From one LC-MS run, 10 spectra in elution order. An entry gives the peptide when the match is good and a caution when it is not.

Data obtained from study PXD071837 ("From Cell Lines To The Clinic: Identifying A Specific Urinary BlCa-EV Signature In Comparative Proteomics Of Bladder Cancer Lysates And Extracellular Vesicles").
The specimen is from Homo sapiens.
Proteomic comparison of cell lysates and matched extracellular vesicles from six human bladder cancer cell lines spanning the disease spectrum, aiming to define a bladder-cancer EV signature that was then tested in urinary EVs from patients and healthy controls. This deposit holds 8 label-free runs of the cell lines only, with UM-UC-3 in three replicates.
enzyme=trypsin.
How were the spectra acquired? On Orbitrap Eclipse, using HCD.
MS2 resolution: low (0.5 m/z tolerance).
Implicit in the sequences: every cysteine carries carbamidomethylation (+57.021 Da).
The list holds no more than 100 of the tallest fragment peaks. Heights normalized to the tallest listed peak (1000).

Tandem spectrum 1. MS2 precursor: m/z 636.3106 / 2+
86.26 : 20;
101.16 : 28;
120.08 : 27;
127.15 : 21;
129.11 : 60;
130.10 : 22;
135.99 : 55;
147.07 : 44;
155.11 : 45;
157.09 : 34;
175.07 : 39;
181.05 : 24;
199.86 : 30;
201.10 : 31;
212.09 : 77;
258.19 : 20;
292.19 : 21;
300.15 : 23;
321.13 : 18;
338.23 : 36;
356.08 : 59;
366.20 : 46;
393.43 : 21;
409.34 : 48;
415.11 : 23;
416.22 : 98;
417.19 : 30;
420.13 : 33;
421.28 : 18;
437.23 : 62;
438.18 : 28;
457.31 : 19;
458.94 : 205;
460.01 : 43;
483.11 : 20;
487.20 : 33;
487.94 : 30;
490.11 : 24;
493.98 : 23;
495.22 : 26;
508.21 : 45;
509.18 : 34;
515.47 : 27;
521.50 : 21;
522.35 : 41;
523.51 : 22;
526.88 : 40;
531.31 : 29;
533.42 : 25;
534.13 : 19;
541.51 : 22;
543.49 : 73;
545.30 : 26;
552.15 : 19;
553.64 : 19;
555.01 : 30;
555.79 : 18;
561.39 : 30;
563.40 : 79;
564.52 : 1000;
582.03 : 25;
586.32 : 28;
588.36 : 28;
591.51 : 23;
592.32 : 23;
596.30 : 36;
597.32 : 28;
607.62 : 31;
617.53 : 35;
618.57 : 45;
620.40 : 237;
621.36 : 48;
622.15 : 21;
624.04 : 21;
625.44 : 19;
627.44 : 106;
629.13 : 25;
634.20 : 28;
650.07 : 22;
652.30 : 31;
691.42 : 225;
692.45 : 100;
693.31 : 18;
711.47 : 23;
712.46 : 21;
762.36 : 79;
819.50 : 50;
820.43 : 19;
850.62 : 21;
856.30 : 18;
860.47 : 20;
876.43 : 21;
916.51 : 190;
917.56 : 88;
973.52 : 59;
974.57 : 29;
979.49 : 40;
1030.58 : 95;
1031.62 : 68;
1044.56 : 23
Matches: {"GSPGGPGAAGFP(ox)GAR": 0.70}
Labelled peaks: 120.08 -> immonium F; 127.15 -> b2-H2O; 175.07 -> y1; 338.23 -> b5-H2O; 416.22 -> y4; 417.19 -> y4 13C; 458.94 -> y10²⁺; 545.30 -> y5-H2O; 564.52 -> y13²⁺; 620.40 -> y6; 621.36 -> y6 13C; 627.44 -> precursor-H2O²⁺; 652.30 -> b9; 691.42 -> y7; 692.45 -> y7 13C; 762.36 -> y8; 819.50 -> y9; 820.43 -> y9 13C; 916.51 -> y10; 917.56 -> y10 13C; 973.52 -> y11; 974.57 -> y11 13C; 1030.58 -> y12; 1031.62 -> y12 13C

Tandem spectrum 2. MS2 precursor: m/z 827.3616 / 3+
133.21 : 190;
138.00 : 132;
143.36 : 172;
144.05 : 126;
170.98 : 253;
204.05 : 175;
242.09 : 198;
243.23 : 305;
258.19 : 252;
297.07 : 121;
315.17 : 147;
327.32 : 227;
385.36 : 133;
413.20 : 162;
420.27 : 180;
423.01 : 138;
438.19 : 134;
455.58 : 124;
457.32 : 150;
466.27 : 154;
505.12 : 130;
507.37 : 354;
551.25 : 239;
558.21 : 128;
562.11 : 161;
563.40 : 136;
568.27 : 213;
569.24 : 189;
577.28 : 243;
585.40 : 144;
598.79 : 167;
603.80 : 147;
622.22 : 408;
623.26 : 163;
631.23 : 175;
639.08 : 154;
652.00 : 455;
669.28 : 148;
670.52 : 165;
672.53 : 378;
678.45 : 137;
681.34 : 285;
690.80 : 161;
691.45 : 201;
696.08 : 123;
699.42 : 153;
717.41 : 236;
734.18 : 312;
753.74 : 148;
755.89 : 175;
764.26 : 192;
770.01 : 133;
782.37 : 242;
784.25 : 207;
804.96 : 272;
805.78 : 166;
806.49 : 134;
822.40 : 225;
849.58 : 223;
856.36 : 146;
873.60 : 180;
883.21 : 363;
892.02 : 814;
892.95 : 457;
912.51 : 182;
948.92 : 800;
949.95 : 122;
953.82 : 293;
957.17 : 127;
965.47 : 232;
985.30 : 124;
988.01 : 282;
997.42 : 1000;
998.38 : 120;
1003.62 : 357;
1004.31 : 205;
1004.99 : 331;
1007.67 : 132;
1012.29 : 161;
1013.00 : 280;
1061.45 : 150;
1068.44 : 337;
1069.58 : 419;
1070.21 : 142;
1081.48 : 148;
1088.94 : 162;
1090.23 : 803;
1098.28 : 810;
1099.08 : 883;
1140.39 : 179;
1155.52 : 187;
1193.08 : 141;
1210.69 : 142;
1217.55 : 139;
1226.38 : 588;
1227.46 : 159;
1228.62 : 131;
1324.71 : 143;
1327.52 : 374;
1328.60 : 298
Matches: {"N(deam)GLGNQLSSGSHTSAASQCDSASSR": 0.70, "NGLGN(deam)QLSSGSHTSAASQCDSASSR": 0.20}
Labelled peaks (top candidate): 258.19 -> a3; 315.17 -> a4; 420.27 -> y4; 507.37 -> y5; 568.27 -> b6-NH3 or b12-H2O²⁺; 577.28 -> b12²⁺; 622.22 -> y6; 623.26 -> y6 13C; 681.34 -> b7-NH3; 782.37 -> y7; 804.96 -> y16²⁺; 892.02 -> y18²⁺; 997.42 -> y9; 998.38 -> y9 13C; 1068.44 -> y10; 1069.58 -> y21²⁺; 1098.28 -> y22²⁺; 1226.38 -> y12; 1227.46 -> y12 13C; 1327.52 -> y13; 1328.60 -> y13 13C

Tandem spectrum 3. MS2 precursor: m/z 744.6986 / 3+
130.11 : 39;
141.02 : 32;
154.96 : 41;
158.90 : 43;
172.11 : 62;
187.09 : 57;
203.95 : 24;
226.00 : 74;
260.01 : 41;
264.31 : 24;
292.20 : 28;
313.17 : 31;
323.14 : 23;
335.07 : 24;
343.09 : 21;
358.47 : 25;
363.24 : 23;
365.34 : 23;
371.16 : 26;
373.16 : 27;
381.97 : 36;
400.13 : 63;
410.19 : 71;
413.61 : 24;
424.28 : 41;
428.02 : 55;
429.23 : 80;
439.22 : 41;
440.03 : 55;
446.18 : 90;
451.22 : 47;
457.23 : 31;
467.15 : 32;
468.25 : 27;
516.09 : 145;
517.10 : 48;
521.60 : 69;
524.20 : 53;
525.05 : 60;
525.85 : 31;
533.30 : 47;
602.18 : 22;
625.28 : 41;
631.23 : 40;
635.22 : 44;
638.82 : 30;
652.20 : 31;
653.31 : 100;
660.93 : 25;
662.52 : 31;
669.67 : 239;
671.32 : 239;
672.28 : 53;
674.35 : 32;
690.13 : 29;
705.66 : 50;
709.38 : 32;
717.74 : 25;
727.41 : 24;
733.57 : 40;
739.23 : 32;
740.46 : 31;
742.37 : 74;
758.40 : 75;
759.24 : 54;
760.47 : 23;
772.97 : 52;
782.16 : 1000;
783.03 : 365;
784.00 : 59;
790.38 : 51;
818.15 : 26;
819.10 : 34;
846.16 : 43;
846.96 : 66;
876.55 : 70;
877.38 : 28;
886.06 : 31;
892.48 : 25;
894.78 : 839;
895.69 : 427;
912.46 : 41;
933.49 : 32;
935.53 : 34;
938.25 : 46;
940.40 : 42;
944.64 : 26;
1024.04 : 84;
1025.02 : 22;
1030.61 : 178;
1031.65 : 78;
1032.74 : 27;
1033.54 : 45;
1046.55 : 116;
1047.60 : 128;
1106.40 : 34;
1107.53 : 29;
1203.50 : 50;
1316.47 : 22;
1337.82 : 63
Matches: {"GENGSPGAPGAP(ox)GHPGPPGPVGPAGK": 0.70}
Labelled peaks: 429.23 -> y5; 516.09 -> y12²⁺; 625.28 -> y7; 653.31 -> b8-NH3; 669.67 -> y15²⁺; 733.57 -> y17²⁺; 782.16 -> y18²⁺; 876.55 -> y10; 894.78 -> y21²⁺; 933.49 -> y11; 1030.61 -> y12; 1031.65 -> y12 13C; 1047.60 -> b13-H2O; 1337.82 -> y15

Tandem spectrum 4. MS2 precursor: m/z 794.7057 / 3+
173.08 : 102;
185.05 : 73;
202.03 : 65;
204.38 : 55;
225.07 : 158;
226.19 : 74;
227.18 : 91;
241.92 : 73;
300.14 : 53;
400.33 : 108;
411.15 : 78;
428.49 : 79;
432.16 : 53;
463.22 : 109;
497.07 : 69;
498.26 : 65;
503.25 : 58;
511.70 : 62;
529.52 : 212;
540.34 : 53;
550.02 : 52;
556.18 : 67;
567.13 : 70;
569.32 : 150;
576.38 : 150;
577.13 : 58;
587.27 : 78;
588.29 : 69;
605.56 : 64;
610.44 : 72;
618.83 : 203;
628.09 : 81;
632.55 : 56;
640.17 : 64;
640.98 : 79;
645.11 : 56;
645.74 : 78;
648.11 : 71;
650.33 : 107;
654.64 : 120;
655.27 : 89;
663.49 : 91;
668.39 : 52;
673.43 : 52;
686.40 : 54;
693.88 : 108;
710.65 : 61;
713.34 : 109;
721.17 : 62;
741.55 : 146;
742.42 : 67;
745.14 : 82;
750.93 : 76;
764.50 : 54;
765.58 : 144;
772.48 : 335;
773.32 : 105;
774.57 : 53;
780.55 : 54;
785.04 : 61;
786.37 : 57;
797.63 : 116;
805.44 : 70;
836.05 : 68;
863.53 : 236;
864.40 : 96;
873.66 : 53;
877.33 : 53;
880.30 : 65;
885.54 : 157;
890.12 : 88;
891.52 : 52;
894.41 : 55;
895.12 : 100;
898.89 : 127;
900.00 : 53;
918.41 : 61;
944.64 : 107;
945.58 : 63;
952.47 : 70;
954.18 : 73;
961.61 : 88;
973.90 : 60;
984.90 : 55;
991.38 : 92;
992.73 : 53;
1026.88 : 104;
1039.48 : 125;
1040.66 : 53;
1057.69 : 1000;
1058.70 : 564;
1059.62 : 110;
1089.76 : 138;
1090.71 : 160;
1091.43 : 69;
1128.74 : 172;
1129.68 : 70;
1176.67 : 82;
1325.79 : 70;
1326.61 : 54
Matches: {"SHMSGSPGPGGSNTAPSTPVIGGSDK": 0.99}
Mods: none
Labelled peaks: 225.07 -> b2; 463.22 -> y5; 529.52 -> y11²⁺; 569.32 -> b6-H2O; 576.38 -> y6; 587.27 -> b6; 618.83 -> b14-H2O²⁺; 628.09 -> b14²⁺; 663.49 -> b15²⁺ or y14-H2O²⁺; 713.34 -> a8; 741.55 -> b8; 742.42 -> b8 13C; 772.48 -> y8; 773.32 -> y8 13C; 873.66 -> y9; 895.12 -> b20-H2O²⁺; 898.89 -> y20²⁺; 952.47 -> b11; 961.61 -> y22-H2O²⁺; 1039.48 -> b12; 1057.69 -> y11; 1058.70 -> y11 13C; 1128.74 -> y12; 1129.68 -> y12 13C

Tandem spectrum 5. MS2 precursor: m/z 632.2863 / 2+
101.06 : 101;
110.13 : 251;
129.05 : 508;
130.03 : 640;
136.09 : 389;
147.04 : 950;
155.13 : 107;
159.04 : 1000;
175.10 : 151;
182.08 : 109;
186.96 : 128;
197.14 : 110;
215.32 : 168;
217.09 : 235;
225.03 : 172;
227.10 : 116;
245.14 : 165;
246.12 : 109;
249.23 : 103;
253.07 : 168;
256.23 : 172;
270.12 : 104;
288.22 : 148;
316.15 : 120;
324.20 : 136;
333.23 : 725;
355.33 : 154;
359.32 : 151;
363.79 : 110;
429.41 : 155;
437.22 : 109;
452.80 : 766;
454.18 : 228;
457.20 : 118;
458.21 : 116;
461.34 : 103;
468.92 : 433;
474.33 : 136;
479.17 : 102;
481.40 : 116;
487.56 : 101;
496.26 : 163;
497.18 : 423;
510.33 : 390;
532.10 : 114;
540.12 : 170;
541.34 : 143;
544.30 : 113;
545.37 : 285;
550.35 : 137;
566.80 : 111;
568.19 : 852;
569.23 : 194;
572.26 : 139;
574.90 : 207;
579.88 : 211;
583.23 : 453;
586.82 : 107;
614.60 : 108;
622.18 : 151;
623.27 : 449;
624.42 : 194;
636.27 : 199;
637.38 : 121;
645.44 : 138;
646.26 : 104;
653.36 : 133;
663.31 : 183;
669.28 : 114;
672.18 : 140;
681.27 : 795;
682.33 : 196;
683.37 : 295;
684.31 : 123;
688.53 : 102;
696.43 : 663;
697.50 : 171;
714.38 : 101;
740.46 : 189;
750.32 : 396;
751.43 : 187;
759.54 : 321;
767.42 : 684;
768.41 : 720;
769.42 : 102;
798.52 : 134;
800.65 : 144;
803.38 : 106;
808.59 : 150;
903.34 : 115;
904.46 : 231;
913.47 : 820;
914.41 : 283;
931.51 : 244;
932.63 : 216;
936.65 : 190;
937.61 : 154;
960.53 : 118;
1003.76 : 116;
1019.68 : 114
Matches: {"DEDHALSYWK": 0.99}
Mods: none
Labelled peaks: 110.13 -> immonium H; 129.05 -> y1-H2O; 136.09 -> immonium Y; 147.04 -> y1; 159.04 -> immonium W; 217.09 -> a2; 227.10 -> b2-H2O; 245.14 -> b2; 316.15 -> y2-NH3; 333.23 -> y2; 452.80 -> y7²⁺; 479.17 -> b4-H2O; 496.26 -> y3; 497.18 -> b4; 510.33 -> y8²⁺; 568.19 -> b5; 569.23 -> b5 13C; 574.90 -> y9²⁺; 583.23 -> y4; 623.27 -> precursor-H2O²⁺; 663.31 -> b6-H2O; 681.27 -> b6; 682.33 -> b6 13C; 696.43 -> y5; 697.50 -> y5 13C; 750.32 -> b7-H2O; 751.43 -> b7-H2O 13C; 767.42 -> y6; 768.41 -> b7; 769.42 -> b7 13C; 904.46 -> y7

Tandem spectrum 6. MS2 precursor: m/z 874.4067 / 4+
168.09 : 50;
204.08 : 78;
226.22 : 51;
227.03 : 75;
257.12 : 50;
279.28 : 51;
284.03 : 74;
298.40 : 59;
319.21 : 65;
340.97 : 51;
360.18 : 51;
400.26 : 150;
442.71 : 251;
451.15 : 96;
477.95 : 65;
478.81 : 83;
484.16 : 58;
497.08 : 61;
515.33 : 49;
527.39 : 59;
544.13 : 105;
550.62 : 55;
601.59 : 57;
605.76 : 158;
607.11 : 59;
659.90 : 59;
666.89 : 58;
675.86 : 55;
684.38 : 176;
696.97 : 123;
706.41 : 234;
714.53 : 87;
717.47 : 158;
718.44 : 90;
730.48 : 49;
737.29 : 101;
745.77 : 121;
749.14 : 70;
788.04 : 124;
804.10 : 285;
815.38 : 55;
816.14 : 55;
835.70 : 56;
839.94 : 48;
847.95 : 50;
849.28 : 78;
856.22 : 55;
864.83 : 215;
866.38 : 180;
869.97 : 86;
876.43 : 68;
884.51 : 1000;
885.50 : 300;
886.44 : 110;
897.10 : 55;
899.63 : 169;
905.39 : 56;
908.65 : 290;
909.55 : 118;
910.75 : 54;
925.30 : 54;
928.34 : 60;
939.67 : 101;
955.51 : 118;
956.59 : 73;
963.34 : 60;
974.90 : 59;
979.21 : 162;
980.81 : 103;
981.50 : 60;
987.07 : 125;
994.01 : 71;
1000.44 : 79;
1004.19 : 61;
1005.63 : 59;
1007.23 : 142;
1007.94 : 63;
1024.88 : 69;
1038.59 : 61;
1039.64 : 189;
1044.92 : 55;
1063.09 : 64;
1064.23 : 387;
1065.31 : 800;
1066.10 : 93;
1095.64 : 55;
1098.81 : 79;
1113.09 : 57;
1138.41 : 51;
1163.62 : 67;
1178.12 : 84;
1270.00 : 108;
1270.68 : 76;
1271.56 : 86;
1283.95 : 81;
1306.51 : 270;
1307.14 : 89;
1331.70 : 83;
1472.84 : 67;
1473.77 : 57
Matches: {"SRCEIAPSSEQEVRPAASGDPQGEAPGEGGSPAGR with an M+1 precursor": 0.85}
Mods: only the fixed ones
Labelled peaks: 226.22 -> b2-H2O; 400.26 -> y4; 451.15 -> b8²⁺; 515.33 -> b4-H2O; 527.39 -> y6-NH3; 717.47 -> b6; 718.44 -> b6 13C; 730.48 -> y8; 737.29 -> b13²⁺; 866.38 -> y10-H2O; 869.97 -> precursor-H2O⁴⁺; 884.51 -> y10; 885.50 -> y10 13C; 899.63 -> b16²⁺; 955.51 -> y11; 956.59 -> y11 13C; 1007.23 -> b19²⁺; 1064.23 -> b20²⁺; 1113.09 -> b21²⁺; 1270.00 -> b24²⁺; 1331.70 -> y28-H2O²⁺

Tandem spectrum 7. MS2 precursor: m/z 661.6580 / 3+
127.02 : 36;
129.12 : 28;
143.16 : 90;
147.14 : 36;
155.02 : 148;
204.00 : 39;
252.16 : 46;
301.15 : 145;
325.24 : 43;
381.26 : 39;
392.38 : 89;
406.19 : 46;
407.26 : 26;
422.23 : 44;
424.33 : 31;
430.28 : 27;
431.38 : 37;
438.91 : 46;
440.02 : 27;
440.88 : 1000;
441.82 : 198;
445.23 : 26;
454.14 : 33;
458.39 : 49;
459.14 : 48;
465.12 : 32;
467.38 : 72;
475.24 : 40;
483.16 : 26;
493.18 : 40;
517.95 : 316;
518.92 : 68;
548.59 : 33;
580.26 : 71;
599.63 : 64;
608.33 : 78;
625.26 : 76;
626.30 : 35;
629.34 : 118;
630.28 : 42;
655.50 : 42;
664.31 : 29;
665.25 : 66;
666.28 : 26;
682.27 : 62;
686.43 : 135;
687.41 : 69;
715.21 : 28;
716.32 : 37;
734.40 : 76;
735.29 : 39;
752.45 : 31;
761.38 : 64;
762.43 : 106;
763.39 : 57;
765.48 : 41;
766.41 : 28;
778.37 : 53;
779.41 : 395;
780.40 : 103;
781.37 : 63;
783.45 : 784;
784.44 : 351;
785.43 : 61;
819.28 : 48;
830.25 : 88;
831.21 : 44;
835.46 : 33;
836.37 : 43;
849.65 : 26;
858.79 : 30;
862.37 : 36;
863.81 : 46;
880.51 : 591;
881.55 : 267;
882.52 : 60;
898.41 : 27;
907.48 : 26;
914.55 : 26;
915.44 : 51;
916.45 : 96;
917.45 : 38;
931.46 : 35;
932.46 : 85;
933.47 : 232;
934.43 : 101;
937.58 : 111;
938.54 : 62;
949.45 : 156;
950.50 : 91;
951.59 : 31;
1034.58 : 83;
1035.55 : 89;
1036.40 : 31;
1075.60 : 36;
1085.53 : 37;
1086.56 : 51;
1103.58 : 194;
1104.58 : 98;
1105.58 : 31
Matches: {"GLPGPPGSN(deam)GNPGPPGPSGSPGK": 0.80}
Labelled peaks: 129.12 -> y1-H2O; 143.16 -> a2; 147.14 -> y1; 301.15 -> y3; 325.24 -> b4; 392.38 -> y9²⁺; 422.23 -> b5; 440.88 -> y10²⁺; 445.23 -> y5; 517.95 -> y12²⁺; 629.34 -> y7; 630.28 -> y7 13C; 686.43 -> y8; 687.41 -> y8 13C; 765.48 -> y9-H2O; 778.37 -> b9; 783.45 -> y9; 784.44 -> y9 13C; 830.25 -> y19²⁺; 835.46 -> b10; 880.51 -> y10; 881.55 -> y10 13C; 932.46 -> b11-NH3; 937.58 -> y11; 938.54 -> y11 13C; 949.45 -> b11; 950.50 -> b11 13C; 1034.58 -> y12; 1103.58 -> b13; 1104.58 -> b13 13C

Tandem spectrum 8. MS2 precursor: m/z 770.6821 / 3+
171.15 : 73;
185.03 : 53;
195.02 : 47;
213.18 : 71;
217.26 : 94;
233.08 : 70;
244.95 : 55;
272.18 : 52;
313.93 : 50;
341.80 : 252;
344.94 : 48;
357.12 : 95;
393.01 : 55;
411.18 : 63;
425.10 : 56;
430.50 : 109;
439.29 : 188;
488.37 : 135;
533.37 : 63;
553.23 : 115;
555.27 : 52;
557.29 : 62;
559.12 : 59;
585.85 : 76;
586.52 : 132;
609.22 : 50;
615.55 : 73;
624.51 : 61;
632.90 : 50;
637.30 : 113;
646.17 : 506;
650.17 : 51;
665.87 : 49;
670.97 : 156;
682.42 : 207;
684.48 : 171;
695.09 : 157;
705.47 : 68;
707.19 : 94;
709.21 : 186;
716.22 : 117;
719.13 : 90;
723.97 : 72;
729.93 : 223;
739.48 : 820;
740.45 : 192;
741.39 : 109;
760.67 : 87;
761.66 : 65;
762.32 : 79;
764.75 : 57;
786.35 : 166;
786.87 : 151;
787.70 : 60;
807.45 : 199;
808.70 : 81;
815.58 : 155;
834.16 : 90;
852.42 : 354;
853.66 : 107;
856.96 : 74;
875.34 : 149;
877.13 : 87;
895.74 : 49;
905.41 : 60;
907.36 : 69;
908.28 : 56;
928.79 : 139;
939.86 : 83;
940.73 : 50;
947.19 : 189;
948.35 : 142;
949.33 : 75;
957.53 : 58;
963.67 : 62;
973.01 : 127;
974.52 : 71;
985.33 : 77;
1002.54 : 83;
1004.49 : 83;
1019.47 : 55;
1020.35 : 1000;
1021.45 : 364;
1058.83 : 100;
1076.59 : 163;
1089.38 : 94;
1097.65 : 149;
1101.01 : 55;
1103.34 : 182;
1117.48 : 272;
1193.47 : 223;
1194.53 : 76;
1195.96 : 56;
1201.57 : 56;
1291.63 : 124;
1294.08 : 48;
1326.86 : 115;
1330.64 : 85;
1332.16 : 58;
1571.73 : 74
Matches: {"AGEDCRSEDPPDELGPPLAER": 0.90}
Mods: only the fixed ones
Labelled peaks: 341.80 -> y6²⁺; 357.12 -> y3-H2O; 488.37 -> y4; 559.12 -> b10²⁺; 646.17 -> y12²⁺; 682.42 -> y6; 729.93 -> b13²⁺; 739.48 -> y7; 740.45 -> y7 13C; 786.35 -> b14²⁺; 852.42 -> y8; 905.41 -> b8; 963.67 -> y9-H2O; 1020.35 -> b9; 1021.45 -> b9 13C; 1117.48 -> b10; 1193.47 -> y11; 1194.53 -> y11 13C; 1571.73 -> b14

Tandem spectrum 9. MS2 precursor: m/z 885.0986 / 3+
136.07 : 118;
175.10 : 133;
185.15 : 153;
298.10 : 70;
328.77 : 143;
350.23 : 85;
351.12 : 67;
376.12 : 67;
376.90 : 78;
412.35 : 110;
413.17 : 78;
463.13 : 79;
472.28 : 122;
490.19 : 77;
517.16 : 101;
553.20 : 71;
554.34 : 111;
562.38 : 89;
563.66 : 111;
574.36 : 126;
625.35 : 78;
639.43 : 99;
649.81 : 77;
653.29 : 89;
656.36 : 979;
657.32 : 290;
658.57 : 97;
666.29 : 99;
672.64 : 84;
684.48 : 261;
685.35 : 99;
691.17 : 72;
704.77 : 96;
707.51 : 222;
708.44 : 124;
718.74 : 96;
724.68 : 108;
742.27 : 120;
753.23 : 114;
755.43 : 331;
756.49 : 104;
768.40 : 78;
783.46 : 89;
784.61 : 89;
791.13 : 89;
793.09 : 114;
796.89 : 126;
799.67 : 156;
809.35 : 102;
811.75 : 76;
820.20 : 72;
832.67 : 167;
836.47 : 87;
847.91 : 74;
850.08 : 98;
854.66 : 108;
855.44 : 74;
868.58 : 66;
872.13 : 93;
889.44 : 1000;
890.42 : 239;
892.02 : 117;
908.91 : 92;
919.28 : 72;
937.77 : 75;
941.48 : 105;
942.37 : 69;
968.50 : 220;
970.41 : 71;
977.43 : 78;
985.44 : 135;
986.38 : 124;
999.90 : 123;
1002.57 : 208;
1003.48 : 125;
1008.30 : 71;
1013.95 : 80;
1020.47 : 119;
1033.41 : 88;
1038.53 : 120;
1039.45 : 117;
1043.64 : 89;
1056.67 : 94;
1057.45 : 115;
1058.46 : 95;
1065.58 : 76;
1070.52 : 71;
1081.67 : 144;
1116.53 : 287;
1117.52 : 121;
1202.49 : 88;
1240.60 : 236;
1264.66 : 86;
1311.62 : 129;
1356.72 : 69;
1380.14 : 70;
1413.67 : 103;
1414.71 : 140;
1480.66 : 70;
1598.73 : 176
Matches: {"PSSPSPMPSSTPSPSLNLGNTEEAIR": 0.99}
Mods: none
Labelled peaks: 175.10 -> y1; 185.15 -> b2; 553.20 -> b6; 656.36 -> a7; 666.29 -> b7-H2O; 684.48 -> b7; 685.35 -> b7 13C; 707.51 -> y13²⁺; 799.67 -> y15²⁺; 832.67 -> y7; 850.08 -> y16²⁺; 868.58 -> b9; 889.44 -> y8; 890.42 -> y8 13C; 968.50 -> b20²⁺; 985.44 -> y19²⁺ or y9-NH3; 1002.57 -> y9; 1003.48 -> y9 13C; 1038.53 -> b11-H2O; 1056.67 -> b11; 1116.53 -> y10; 1117.52 -> y10 13C; 1240.60 -> b13; 1413.67 -> y13

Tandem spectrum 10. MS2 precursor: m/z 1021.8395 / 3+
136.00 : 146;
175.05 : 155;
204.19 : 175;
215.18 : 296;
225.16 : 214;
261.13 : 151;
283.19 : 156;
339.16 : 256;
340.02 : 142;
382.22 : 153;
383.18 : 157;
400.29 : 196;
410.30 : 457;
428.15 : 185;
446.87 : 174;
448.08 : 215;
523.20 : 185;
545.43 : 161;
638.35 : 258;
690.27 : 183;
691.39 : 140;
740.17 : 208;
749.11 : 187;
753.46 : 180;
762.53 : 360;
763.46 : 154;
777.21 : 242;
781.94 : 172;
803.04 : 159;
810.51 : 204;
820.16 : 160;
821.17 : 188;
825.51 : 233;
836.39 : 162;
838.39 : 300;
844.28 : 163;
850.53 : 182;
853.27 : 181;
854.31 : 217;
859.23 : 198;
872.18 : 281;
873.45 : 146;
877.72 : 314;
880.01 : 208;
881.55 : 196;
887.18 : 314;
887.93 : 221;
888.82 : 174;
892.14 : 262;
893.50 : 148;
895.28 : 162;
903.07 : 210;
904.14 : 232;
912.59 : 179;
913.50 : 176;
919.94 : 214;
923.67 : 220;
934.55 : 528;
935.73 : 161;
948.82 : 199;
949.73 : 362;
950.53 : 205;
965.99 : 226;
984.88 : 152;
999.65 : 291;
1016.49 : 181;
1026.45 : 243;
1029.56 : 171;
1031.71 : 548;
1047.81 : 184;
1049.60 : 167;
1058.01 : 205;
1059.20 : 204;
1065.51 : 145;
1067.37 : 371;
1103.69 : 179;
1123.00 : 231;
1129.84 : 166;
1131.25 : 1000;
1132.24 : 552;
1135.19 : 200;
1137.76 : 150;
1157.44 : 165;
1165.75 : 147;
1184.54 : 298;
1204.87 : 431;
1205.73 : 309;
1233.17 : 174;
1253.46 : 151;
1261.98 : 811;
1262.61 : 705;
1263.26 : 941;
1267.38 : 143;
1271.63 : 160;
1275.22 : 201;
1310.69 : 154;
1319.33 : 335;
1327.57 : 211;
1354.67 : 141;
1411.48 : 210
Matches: {"ELGGAIDFGAAYVLEQASSHIGN(deam)STQATVR": 0.98}
Mods: deamidation on N23
Labelled peaks: 136.00 -> immonium Y; 175.05 -> y1; 215.18 -> a2; 225.16 -> b2-H2O; 339.16 -> b4-H2O; 410.30 -> b5-H2O; 428.15 -> b5; 638.35 -> b7-H2O; 762.53 -> y7; 763.46 -> y7 13C; 844.28 -> y16²⁺; 877.72 -> y8; 934.55 -> y9; 935.73 -> y9 13C; 949.73 -> y18²⁺; 1031.71 -> y19²⁺; 1047.81 -> y10; 1067.37 -> y20²⁺; 1131.25 -> y22²⁺; 1165.75 -> b12; 1184.54 -> y11; 1204.87 -> y23²⁺; 1261.98 -> y24²⁺; 1271.63 -> y12; 1411.48 -> y28²⁺